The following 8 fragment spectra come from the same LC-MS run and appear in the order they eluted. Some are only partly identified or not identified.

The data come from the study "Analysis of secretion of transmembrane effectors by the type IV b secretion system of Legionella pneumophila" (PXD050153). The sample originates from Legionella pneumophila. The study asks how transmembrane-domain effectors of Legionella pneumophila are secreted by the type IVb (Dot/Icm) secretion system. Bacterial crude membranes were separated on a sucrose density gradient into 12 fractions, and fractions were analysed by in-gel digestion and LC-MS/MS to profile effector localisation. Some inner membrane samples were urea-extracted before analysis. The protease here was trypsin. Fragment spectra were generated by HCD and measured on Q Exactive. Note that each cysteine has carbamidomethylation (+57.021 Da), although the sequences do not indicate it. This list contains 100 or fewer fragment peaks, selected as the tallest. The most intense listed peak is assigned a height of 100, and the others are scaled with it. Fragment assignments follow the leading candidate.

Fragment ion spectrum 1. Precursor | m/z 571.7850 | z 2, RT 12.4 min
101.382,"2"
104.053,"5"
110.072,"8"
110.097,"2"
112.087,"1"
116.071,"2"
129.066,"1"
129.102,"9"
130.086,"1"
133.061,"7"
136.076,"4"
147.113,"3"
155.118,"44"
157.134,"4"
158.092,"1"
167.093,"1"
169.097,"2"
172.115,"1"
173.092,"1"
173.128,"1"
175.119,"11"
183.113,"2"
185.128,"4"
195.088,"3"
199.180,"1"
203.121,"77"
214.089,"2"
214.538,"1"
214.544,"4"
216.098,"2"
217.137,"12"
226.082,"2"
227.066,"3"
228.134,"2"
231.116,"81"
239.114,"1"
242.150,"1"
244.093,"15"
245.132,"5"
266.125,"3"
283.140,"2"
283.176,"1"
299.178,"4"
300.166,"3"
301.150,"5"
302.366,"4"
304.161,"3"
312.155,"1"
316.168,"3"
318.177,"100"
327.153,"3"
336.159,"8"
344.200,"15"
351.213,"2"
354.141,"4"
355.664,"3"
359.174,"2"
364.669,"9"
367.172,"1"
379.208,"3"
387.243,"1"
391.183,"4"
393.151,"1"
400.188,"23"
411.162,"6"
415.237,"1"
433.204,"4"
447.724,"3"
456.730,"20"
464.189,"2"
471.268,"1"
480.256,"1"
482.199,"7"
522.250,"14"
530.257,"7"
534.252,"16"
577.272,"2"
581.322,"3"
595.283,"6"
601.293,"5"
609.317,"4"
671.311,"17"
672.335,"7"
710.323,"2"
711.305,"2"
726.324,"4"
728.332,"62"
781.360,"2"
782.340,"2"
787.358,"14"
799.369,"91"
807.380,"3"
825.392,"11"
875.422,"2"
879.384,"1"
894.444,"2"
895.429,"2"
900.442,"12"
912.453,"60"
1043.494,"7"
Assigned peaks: {"y1 +R": 175.119, "y2 +E(me)": 318.177, "y3 +D": 433.204, "y4 +T": 534.252, "y5 +H": 671.311, "y5^2": 336.159, "y6 +G": 728.332, "y6^2": 364.669, "y7 +A": 799.369, "y7^2": 400.188, "y8 +I": 912.453, "y8^2": 456.730, "y9 +M": 1043.494, "y9^2": 522.250, "b2 +VM": 231.116, "b3 +I": 344.200, "b4 +A": 415.237, "b6 +GH": 609.317, "b8 +TD": 825.392, "y1-17": 158.092, "y2-18": 300.166, "y2-17": 301.150, "y5-18^2": 327.153, "y6-18": 710.323, "y6-17": 711.305, "y6-18^2": 355.664, "y7-18": 781.360, "y7-17": 782.340, "y7-18^2": 391.183, "y8-18": 894.444, "y8-17": 895.429, "y8-18^2": 447.724, "b8-18": 807.380, "a2": 203.121, "a4": 387.243, "a6": 581.322, "internal-AG": 129.066, "internal-IA-28": 157.134, "internal-GH-28": 167.093, "internal-IA": 185.128, "internal-GH": 195.088, "internal-MI-28": 217.137, "internal-HT": 239.114, "internal-IAG": 242.150, "internal-MI": 245.132, "internal-AGH": 266.125, "internal-MIA": 316.168, "internal-HTD": 354.141, "internal-AGHT": 367.172, "internal-IAGH": 379.208, "internal-GHTD": 411.162, "immonium M": 104.053, "immonium H": 110.072, "immonium R-17": 112.087}
Hits:
  VMIAGHTDE(me)R (90%)

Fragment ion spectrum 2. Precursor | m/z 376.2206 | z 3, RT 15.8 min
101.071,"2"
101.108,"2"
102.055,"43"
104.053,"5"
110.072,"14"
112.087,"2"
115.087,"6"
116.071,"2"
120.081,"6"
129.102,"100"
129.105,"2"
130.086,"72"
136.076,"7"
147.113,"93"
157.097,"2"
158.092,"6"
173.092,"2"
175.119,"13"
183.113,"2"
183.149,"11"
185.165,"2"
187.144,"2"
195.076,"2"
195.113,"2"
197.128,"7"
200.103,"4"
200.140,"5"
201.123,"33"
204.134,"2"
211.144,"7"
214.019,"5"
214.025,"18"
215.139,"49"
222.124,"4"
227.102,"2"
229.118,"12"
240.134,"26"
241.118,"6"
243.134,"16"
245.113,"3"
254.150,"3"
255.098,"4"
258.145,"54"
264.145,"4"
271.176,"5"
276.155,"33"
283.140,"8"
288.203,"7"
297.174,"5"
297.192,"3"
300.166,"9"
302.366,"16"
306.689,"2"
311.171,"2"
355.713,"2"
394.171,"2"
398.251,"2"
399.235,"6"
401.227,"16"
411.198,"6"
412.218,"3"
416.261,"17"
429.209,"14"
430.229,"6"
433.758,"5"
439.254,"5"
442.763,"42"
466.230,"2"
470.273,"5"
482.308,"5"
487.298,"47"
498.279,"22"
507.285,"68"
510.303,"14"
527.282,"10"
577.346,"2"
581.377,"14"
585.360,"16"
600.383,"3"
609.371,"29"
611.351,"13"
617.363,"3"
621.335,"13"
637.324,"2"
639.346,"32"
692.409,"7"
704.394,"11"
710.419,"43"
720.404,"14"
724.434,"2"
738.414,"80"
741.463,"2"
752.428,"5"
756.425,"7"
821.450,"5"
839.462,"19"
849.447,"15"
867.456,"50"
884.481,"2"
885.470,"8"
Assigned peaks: {"y1 +K": 147.113, "y2 +E": 276.155, "y5 +PIV": 585.360, "y6 +R": 741.463, "y7^2 +E(me)": 442.763, "y8^2 +E": 507.285, "b2 +IE": 243.134, "b5 +E(me)RP": 639.346, "b6 +I": 752.428, "y1-18": 129.102, "y1-17": 130.086, "y2-18": 258.145, "y6-17": 724.434, "y7-18^2": 433.758, "y8-18^2": 498.279, "b5-18": 621.335, "b5-18^2": 311.171, "a2": 215.139, "a5": 611.351, "internal-EE(me)R-18": 411.198, "internal-EE(me)R": 429.209, "internal-PIVE": 439.254, "internal-E(me)RPI": 510.303, "immonium K": 101.108, "immonium E": 102.055, "immonium R-17": 112.087}
Hits:
  IEE(me)RPIVEK (90%)

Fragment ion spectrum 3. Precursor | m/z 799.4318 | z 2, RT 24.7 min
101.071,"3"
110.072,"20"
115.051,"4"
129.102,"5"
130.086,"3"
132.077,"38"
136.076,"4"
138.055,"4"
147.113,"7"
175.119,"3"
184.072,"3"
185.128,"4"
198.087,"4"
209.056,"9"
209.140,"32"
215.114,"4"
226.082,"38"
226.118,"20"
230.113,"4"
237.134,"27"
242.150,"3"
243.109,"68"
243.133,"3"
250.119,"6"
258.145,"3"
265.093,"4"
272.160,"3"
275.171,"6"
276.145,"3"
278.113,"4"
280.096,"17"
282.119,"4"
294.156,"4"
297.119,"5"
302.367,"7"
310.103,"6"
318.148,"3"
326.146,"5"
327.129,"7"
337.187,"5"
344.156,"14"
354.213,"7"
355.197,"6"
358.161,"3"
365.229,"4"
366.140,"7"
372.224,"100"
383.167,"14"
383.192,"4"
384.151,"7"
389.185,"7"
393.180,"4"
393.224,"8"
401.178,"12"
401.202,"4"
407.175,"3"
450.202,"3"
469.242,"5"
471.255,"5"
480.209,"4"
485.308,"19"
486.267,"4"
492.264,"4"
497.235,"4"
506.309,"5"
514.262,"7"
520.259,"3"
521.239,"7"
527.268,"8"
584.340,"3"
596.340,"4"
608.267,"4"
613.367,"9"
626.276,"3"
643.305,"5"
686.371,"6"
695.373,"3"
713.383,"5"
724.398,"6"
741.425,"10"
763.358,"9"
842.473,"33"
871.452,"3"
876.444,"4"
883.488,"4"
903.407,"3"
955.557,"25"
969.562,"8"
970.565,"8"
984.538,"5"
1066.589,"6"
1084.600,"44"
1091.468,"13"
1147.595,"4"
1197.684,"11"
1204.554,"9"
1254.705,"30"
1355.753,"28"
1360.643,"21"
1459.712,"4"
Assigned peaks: {"y1 +K": 147.113, "y2 +Q": 275.171, "y3 +P": 372.224, "y4 +L": 485.308, "y5 +Q": 613.367, "y6 +Q": 741.425, "y7 +T": 842.473, "y8 +L": 955.557, "y9 +E": 1084.600, "y10 +I": 1197.684, "y11 +G": 1254.705, "y12 +T": 1355.753, "b2 +NQ": 243.109, "b3 +T": 344.156, "b4 +G": 401.178, "b5 +I": 514.262, "b6 +E": 643.305, "y1-18": 129.102, "y1-17": 130.086, "y2-17": 258.145, "y3-18": 354.213, "y3-17": 355.197, "y5-17": 596.340, "y6-17": 724.398, "y9-18": 1066.589, "b2-17": 226.082, "b3-18": 326.146, "b3-17": 327.129, "b4-18": 383.167, "b4-17": 384.151, "b5-17": 497.235, "b6-17": 626.276, "a2": 215.114, "a5": 486.267, "internal-PQ": 226.118, "internal-QT": 230.113, "internal-QL": 242.150, "internal-IE": 243.133, "internal-TGI": 272.160, "internal-TGIE": 401.202, "internal-LTQQ": 471.255, "immonium Q": 101.071}
Hits:
  NQTGIELTQQLPQK (99%)

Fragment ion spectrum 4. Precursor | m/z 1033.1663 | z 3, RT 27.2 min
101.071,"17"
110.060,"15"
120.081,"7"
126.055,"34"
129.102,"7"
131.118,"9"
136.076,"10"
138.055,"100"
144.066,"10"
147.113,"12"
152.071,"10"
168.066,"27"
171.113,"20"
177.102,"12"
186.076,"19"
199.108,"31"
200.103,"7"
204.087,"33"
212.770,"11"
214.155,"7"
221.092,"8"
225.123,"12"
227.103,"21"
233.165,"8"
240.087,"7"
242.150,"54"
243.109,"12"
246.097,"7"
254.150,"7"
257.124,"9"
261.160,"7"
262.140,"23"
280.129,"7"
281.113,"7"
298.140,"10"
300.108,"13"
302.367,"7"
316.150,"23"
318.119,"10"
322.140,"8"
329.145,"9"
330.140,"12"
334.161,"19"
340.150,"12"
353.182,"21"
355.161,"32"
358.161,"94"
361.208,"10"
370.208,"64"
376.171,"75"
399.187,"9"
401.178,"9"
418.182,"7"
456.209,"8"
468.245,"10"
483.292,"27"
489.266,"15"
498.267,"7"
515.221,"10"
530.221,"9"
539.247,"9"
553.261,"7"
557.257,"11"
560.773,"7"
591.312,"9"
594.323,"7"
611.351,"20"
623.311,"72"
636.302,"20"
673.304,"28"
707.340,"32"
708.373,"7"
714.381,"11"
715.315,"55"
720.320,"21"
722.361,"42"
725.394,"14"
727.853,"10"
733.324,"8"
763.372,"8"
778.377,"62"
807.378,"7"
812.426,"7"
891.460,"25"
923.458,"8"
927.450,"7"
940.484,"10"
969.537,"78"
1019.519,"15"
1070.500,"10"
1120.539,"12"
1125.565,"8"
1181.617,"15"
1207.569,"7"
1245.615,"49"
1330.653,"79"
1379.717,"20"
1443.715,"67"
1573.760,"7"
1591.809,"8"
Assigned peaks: {"y1 +K": 147.113, "y2 +D": 262.140, "y3 +V": 361.208, "y4 +Q": 489.266, "y5 +M(ox)": 636.302, "y6 +A": 707.340, "y7 +A": 778.377, "y8 +I": 891.460, "y9 +Q": 1019.519, "y11 +PE": 1245.615, "y11^2": 623.311, "y13 +PT": 1443.715, "y13^2": 722.361, "b2 +IQ": 242.150, "b3 +Q": 370.208, "b4 +L": 483.292, "b5 +Q": 611.351, "b6 +N": 725.394, "b7 +S": 812.426, "b8 +Q": 940.484, "b10 +GQ": 1125.565, "y1-18": 129.102, "y7-64": 714.381, "y11-64": 1181.617, "y11-64^2": 591.312, "y13-64": 1379.717, "y20-18^2": 1070.500, "b2-17": 225.123, "b3-17": 353.182, "b5-17": 594.323, "b6-17": 708.373, "b8-17": 923.458, "a2": 214.155, "internal-AEP-18": 280.129, "internal-AEP": 298.140, "internal-QAE": 329.145, "internal-QNS": 330.140, "internal-PEQ": 355.161, "internal-AEPT": 399.187, "internal-SQGQ": 401.178, "internal-TPEQ": 456.209, "internal-PEQI": 468.245, "internal-QQLQ": 498.267, "internal-PTPEQ": 553.261, "immonium Q": 101.071}
Hits:
  IQQLQNSQGQSNQAEPTPEQIAAM(ox)QVDK (99%)

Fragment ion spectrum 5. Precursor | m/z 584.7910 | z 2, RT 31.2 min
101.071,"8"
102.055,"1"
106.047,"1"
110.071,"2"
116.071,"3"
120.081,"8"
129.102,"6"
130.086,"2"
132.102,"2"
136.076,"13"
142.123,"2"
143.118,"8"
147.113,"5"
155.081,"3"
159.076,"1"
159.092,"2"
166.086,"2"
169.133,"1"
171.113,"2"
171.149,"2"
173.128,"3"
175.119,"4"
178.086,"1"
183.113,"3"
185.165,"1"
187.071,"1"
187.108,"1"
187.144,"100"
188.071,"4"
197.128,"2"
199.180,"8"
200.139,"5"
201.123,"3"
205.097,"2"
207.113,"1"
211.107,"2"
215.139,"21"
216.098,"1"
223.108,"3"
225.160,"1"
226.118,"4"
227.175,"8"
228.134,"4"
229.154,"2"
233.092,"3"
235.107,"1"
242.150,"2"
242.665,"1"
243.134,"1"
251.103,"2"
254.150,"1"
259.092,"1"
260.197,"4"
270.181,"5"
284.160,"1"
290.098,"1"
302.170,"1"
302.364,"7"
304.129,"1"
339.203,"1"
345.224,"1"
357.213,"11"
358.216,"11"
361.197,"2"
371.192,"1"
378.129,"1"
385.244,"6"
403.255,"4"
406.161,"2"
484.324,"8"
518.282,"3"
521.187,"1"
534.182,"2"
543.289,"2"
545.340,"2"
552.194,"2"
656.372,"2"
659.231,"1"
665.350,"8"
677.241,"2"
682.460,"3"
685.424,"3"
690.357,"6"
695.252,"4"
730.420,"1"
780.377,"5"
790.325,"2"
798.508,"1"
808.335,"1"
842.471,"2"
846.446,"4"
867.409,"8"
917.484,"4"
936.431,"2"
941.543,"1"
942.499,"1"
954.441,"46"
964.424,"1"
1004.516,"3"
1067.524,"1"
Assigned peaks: {"y1 +R": 175.119, "y2 +W": 361.197, "y5 +SLE": 690.357, "y7 +GV": 846.446, "y8 +A": 917.484, "y9 +S": 1004.516, "b2 +YS": 251.103, "b2-18": 233.092, "b3-18": 304.129, "a2": 223.108, "immonium E": 102.055, "immonium Y": 136.076, "immonium W": 159.092}
Hits:
  YSAGVSLEWR at M+1 (70%)

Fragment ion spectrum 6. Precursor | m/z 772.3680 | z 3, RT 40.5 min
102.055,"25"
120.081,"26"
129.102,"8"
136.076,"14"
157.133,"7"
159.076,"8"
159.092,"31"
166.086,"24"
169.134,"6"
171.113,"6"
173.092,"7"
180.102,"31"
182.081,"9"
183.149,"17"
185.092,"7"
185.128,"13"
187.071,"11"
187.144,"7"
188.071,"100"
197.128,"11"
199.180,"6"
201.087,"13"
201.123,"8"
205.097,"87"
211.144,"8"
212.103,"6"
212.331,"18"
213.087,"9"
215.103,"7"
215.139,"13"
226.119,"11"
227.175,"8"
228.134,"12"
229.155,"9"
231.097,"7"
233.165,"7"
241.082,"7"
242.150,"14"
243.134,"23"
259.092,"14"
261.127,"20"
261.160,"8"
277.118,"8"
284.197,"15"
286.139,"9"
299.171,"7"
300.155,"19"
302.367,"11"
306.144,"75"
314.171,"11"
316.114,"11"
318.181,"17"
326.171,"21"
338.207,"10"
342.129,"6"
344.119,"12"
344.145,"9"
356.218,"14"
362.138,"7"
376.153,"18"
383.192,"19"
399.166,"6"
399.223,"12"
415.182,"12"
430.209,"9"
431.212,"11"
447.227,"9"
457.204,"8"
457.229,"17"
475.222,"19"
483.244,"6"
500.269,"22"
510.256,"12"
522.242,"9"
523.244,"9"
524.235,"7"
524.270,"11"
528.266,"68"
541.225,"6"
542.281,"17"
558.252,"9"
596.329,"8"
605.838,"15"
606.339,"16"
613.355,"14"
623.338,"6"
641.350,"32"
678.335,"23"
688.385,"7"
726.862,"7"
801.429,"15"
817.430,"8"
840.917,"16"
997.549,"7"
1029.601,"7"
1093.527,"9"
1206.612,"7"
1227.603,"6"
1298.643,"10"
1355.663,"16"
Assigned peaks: {"y1 +W": 205.097, "y2 +T": 306.144, "b2 +IM(ox)": 261.127, "b3 +D": 376.153, "b4 +V": 475.222, "b7 +LGR": 801.429, "b9 +PV": 997.549, "b11 +DD": 1227.603, "b12 +A": 1298.643, "b13 +G": 1355.663, "b13^2": 678.335, "b14^2 +P": 726.862, "b16^2 +ID": 840.917, "b2-64": 197.128, "a4": 447.227, "internal-AGP": 226.119, "internal-IDA": 300.155, "internal-DAE": 316.114, "internal-PID": 326.171, "internal-M(ox)DV": 362.138, "internal-GPID": 383.192, "immonium E": 102.055, "immonium W": 159.092}
Hits:
  IM(ox)DVLGRPVDDAGPIDAEETW (99%)

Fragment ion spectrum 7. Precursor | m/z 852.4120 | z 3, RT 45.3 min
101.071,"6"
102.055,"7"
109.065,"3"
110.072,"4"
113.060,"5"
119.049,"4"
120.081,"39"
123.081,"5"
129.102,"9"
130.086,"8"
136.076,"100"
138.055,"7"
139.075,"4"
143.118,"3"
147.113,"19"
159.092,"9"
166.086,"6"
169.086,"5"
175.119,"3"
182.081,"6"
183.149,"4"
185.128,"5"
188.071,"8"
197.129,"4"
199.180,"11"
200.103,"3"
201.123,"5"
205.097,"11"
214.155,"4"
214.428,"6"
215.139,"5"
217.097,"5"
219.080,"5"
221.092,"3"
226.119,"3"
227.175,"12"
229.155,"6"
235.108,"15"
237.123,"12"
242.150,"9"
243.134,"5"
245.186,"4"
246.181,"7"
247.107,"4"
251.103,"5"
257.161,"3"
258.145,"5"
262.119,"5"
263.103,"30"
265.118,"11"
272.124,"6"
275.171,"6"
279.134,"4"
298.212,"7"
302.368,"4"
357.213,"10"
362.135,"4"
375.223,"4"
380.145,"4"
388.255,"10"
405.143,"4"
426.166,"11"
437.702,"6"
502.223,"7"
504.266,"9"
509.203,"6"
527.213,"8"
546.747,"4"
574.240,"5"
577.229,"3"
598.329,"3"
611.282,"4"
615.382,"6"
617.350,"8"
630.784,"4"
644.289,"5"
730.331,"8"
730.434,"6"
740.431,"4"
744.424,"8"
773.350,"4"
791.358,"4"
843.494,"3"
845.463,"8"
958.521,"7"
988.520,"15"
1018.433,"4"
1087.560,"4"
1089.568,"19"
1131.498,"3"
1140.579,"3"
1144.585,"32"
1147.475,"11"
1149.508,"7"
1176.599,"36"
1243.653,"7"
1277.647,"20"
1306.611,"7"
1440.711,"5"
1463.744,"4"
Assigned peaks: {"y1 +K": 147.113, "y2 +Q": 275.171, "y3 +I": 388.255, "y5 +NI": 615.382, "y6 +E": 744.424, "y7 +V": 843.494, "y8 +D": 958.521, "y9 +E": 1087.560, "y10 +G": 1144.585, "y11 +V": 1243.653, "y13 +GY": 1463.744, "b2 +AM(ox)": 219.080, "b4 +AD": 405.143, "b6 +AT": 577.229, "b8 +TL": 791.358, "b12": 1149.508, "y1-18": 129.102, "y1-17": 130.086, "y2-18": 257.161, "y2-17": 258.145, "b3-64": 226.119, "b8-18": 773.350, "b12-18": 1131.498, "a3": 262.119, "immonium Q": 101.071, "immonium E": 102.055, "immonium Y": 136.076}
Hits:
  AM(ox)ADATTLTEAGYVGEDVENIIQK (99%)

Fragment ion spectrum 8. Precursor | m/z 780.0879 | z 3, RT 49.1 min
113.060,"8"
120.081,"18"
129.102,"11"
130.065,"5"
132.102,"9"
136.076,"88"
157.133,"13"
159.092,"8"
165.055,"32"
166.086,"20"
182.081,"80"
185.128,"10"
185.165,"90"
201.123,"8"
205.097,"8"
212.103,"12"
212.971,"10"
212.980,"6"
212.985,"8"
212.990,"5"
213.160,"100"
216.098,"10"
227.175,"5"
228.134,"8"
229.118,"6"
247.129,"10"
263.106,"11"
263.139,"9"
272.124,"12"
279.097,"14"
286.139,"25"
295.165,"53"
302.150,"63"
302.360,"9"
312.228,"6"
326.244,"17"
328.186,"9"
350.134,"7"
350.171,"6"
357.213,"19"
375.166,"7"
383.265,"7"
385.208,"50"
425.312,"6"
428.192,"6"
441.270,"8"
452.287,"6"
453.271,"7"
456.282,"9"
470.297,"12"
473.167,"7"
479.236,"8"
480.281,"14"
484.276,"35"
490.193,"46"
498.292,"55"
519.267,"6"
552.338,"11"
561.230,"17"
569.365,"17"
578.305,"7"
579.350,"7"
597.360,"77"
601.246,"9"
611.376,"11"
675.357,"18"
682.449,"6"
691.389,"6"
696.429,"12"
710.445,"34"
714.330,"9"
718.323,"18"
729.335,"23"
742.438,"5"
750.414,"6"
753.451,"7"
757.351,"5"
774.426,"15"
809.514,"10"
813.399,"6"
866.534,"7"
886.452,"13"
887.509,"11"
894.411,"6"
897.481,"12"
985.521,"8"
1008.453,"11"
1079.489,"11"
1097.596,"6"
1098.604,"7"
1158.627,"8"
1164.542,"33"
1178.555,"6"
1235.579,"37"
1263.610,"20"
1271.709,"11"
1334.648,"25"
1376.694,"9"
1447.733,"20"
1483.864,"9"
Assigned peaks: {"y1 +Y": 182.081, "y2 +L": 295.165, "b2 +IV": 213.160, "b3 +L": 326.244, "b4 +G": 383.265, "b5 +D": 498.292, "b6 +V": 597.360, "b7 +I": 710.445, "b8 +V": 809.514, "b9 +G": 866.534, "b15": 1483.864, "b15^2": 742.438, "b5-18": 480.281, "b6-18": 579.350, "a2": 185.165, "a5": 470.297, "a6": 569.365, "a7": 682.449, "internal-GDV": 272.124, "internal-LGD": 286.139, "internal-VIV": 312.228, "internal-DVI": 328.186, "internal-YDA": 350.134, "internal-PNY": 375.166, "internal-VLGD": 385.208, "internal-PNYD": 490.193, "internal-PNYDA": 561.230, "immonium Y": 136.076}
Hits:
  IVLGDVIVGVNAHPVPNYDALY (99%)